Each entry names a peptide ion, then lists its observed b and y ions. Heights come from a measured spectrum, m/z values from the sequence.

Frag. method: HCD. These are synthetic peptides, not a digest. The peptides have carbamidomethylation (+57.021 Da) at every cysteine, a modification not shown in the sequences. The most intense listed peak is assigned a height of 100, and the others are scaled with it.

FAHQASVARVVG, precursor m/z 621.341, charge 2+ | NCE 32
175.108 3 y2
219.113 2 b2
356.172 45 b3
430.277 5 y4
484.230 15 b4
484.757 12 b9 2+
501.314 10 y5
512.288 79 y10 2+
534.291 12 b10 2+
547.807 14 y11 2+
555.267 9 b5
583.825 9 b11 2+
600.383 8 y6
642.299 2 b6
687.415 42 y7
758.452 100 y8
886.510 94 y9
1023.569 10 y10

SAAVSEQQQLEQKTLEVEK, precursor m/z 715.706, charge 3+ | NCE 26
159.076 16 b2
230.114 29 b3
276.155 1 y2
329.182 10 b4
375.224 2 y3
416.214 1 b5
552.301 2 y9 2+
608.843 2 y10 2+
672.872 2 y11 2+
718.398 2 y6
736.901 5 y12 2+
800.931 10 y13 2+
865.452 14 y14 2+
908.968 100 y15 2+
958.502 29 y16 2+
994.021 29 y17 2+

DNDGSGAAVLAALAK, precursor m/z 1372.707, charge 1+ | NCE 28
218.150 4 y2
331.234 9 y3
402.271 40 y4
473.308 66 y5
489.158 4 b5
586.392 100 y6
617.216 17 b7
685.461 39 y7
688.253 55 b8
756.498 27 y8
787.322 73 b9
827.535 9 y9
884.556 17 y10
900.406 51 b10
971.443 77 b11
1028.610 67 y12
1042.480 94 b12
1155.564 43 b13
1226.601 30 b14
1257.680 42 y14

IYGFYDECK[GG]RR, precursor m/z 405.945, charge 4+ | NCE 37
175.119 41 y1
277.155 43 b2
287.183 5 y3 2+
334.176 62 b3
367.198 38 y4 2+
431.719 96 y5 2+
489.233 100 y6 2+
570.764 50 y7 2+
644.308 17 b5
672.809 33 y9 2+

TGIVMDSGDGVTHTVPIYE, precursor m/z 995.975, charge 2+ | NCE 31
148.060 8 y1
159.076 7 b2
272.160 100 b3
311.124 86 y2
371.229 31 b4
424.208 5 y3
502.269 8 b5
521.261 73 y4
617.296 6 b6
620.329 4 y5
635.790 2 b13 2+
686.314 6 b14 2+
704.328 2 b7
858.436 6 y7
876.377 3 b9
922.448 3 b18 2+
959.483 5 y8
1032.467 2 b11
1115.573 6 y10
1270.573 4 b13
1287.622 4 y12
1371.621 11 b14
1374.654 7 y13
1470.689 15 b15
1489.681 9 y14
1620.721 7 y15
1680.826 2 b17

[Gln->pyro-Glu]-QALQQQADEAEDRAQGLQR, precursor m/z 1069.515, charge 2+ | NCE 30
175.119 16 y1
296.160 4 b3
303.178 3 y2
416.262 2 y3
424.219 10 b4
473.283 7 y4
536.778 1 y9 2+
552.278 10 b5
572.297 17 y10 2+
601.342 4 y5
636.818 100 y11 2+
672.379 10 y6
680.336 9 b6
694.332 4 y12 2+
729.850 4 y13 2+
751.373 8 b7
793.880 3 y14 2+
828.480 22 y7
857.909 3 y15 2+
866.400 3 b8
921.938 3 y16 2+
943.507 6 y8
978.480 2 y17 2+
995.443 2 b9
1143.587 2 y10
1272.629 3 y11
1466.651 2 b13
1665.746 2 b15
1835.852 1 b17
1963.910 2 b18

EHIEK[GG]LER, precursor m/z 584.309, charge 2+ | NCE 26
175.119 19 y1
267.109 60 b2
380.193 23 b3
417.246 14 y3
519.788 37 y7 2+
659.383 22 y4
788.426 63 y5
901.510 100 y6

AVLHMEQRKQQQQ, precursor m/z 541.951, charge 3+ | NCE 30
147.076 51 y1
171.113 36 b2
275.135 13 y2
284.197 3 b3
421.256 6 b4
472.257 11 y7 2+
483.253 5 b8 2+
536.778 8 y8 2+
552.296 3 b5
602.299 48 y9 2+
611.330 8 b10 2+
670.828 100 y10 2+
675.359 16 b11 2+
681.339 3 b6
727.370 92 y11 2+
739.388 21 b12 2+
776.904 5 y12 2+
943.507 3 y7
1072.549 3 y8
1203.590 5 y9

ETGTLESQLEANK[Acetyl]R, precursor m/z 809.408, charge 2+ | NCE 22
175.119 14 y1
231.098 3 b2
288.119 1 b3
345.224 15 y2
389.167 11 b4
459.267 36 y3
494.265 1 y8 2+
502.251 17 b5
530.305 56 y4
558.786 2 y9 2+
615.328 9 y10 2+
631.293 23 b6
659.347 71 y5
665.852 5 y11 2+
694.362 25 y12 2+
718.325 6 b7
744.886 6 y13 2+
772.431 55 y6
846.384 11 b8
900.490 31 y7
959.468 16 b9
987.522 100 y8
1088.511 13 b10
1116.564 66 y9
1159.548 8 b11
1229.648 22 y10
1273.591 4 b12
1330.696 3 y11
1387.718 5 y12
1443.696 4 b13

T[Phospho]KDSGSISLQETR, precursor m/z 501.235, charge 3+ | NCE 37
175.119 22 y1
267.138 2 y4 2+
276.167 48 y2
323.680 4 y5 2+
405.209 36 y3
533.268 100 y4
646.352 50 y5
656.229 4 b6
733.384 91 y6
846.468 5 y7

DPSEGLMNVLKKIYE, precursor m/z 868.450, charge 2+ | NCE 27
148.060 2 y1
213.087 3 b2
300.119 3 b3
311.124 12 y2
424.208 3 y3
429.162 4 b4
486.183 4 b5
552.303 10 y4
599.267 9 b6
654.373 4 y11 2+
656.850 10 b12 2+
680.398 7 y5
713.392 41 b13 2+
718.895 4 y12 2+
730.308 5 b7
762.411 7 y13 2+
793.482 5 y6
794.924 31 b14 2+
810.937 100 y14 2+
844.351 2 b8
892.550 2 y7
943.419 6 b9
1006.593 5 y8
1056.503 5 b10
1137.634 5 y9
1184.598 2 b11
1307.739 4 y11
1312.693 3 b12
1425.777 1 b13

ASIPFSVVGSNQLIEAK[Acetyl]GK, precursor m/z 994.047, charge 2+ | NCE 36
147.113 8 y1
159.076 6 b2
204.134 41 y2
272.160 3 b3
369.213 3 b4
374.240 74 y3
445.277 85 y4
574.320 100 y5
687.404 60 y6
800.488 27 y7
928.546 12 y8
1042.589 17 y9
1129.621 16 y10
1186.643 82 y11
1285.711 53 y12
1384.779 11 y13
1471.812 13 y14
1618.880 3 y15
1715.933 3 y16

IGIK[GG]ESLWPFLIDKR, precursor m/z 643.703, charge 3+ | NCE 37
171.113 6 b2
175.119 21 y1
284.197 2 b3
303.214 76 y2
396.242 3 y6 2+
418.241 8 y3
444.769 16 y7 2+
521.290 2 b8 2+
526.335 3 b4
531.325 18 y4
537.808 2 y8 2+
644.409 43 y5
655.377 5 b5
742.409 9 b6
791.477 36 y6
823.457 2 y12 2+
855.493 27 b7
888.530 100 y7
1041.573 7 b8
1074.609 8 y8

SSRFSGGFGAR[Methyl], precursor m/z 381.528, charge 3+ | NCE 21
159.100 3 y3 2+
189.135 5 y1
232.634 22 y4 2+
260.172 8 y2
261.145 4 y5 2+
283.140 3 b5 2+
289.656 2 y6 2+
311.651 2 b6 2+
317.193 100 y3
340.162 7 b7 2+
413.696 4 b8 2+
464.262 22 y4
478.241 4 b4
484.757 9 y9 2+
521.283 14 y5
528.273 29 y10 2+
565.273 10 b5
578.305 15 y6
622.294 14 b6
665.337 3 y7
679.316 49 b7
826.384 2 b8